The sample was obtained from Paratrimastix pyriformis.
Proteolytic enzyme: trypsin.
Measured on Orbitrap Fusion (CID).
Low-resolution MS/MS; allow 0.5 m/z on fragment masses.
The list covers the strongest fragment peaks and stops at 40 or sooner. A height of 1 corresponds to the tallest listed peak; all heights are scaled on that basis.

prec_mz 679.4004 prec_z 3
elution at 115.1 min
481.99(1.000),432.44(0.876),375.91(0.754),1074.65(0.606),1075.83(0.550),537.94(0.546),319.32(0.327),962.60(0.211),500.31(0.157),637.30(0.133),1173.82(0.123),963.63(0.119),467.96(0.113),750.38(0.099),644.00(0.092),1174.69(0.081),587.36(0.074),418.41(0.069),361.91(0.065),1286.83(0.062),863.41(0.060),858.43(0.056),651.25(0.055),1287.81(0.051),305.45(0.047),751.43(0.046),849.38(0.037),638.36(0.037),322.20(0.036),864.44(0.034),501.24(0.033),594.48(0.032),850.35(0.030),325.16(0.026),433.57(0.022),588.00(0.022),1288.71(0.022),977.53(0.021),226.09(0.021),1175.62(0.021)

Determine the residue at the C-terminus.
Arginine, R.

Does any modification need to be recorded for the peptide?
Yes, it bears a TMT 6/10/11-plex tag on the N-terminus.

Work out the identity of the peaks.
b7 2+ = 481.99, b6 2+ = 432.44, b5 2+ or y6 2+ = 375.91, y9 = 1074.65, y9 2+ = 537.94, b4 2+ = 319.32, b7 = 962.60, b3 = 500.31, b4 = 637.30, y10 = 1173.82, b7 iso1 = 963.63, y6 or b5 = 750.38, y11 2+ or b10 2+ = 644.00, y10 iso1 = 1174.69, y10 2+ = 587.36, b6 = 863.41, y5 = 651.25, b4 iso1 = 638.36, y2 = 322.20, b6 iso1 = 864.44, b3 iso1 = 501.24, b9 2+ = 594.48, y8 = 977.53, y3 2+ = 226.09

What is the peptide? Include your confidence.
* (tmt)-AAQHLIVPQVVSLEFR (confidence 99%)

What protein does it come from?
Hercynylcysteine sulfoxide lyase (PAPYR_1008, A0ABQ8UU57), residues 244 to 259.

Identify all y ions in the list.
y2, y3, y5, y8, y9 and y10.